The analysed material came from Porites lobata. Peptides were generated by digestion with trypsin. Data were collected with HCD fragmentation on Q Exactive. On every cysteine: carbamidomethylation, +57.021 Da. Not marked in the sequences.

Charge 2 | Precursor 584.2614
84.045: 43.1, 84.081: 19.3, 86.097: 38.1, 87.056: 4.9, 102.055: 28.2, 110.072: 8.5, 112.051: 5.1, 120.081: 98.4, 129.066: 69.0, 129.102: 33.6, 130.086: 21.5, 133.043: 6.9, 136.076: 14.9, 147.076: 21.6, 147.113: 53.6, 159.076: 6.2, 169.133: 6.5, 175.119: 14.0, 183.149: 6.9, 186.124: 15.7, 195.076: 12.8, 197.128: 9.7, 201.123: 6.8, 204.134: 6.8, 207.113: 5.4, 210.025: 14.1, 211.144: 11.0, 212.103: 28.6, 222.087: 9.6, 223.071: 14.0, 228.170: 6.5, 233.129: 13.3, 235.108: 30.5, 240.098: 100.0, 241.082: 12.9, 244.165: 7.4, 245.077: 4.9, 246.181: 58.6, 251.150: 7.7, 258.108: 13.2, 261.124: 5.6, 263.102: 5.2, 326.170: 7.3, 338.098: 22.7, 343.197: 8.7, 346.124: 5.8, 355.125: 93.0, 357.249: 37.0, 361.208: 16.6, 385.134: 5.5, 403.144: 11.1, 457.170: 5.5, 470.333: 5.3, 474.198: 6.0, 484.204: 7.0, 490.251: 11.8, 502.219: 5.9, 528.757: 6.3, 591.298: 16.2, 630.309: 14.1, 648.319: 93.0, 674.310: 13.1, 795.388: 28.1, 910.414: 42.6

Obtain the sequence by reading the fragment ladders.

The precursor's neutral mass is 1166.508 Da, given m/z 584.2614 and charge 2+.

Series: y; read from: C-terminus; start: water plus a proton (19.018):
y1 147.113: +128.095 = K
y2 246.181: +99.068 = V
y3 361.208: +115.027 = D
y4 490.251: +129.043 = E
y5 591.298: +101.047 = T
y6 648.319: +57.021 = G
y7 795.388: +147.069 = F
y8 910.414: +115.026 = D
MH+ minus the last y ion: 257.10 = a gap that fits A + W, or C(+57.02) + P, or E + Q (order open)

What the steps support is [gap 257.10]DFGTEDVK; they leave the rest open.

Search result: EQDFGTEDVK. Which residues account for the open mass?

EQ accounts for the 257.10 gap (calc. 257.101).
The whole peptide comes to 1166.509 Da, against 1166.508 measured.

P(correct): 99%
Peak annotations:
- 84.045: immonium E-H2O
- 84.081: immonium K-NH3
- 102.055: a1
- 120.081: immonium F
- 129.102: y1-H2O
- 130.086: y1-NH3
- 147.113: y1
- 159.076: int(GT)
- 228.170: y2-H2O
- 235.108: int(DF-CO)
- 240.098: b2-H2O
- 241.082: b2-NH3
- 245.077: int(ED)
- 246.181: y2
- 258.108: b2
- 263.102: int(DF)
- 343.197: y3-H2O
- 346.124: int(TED)
- 355.125: b3-H2O
- 361.208: y3
- 403.144: int(GTED)
- 490.251: y4
- 591.298: y5
- 630.309: y6-H2O
- 648.319: y6
- 795.388: y7
- 910.414: y8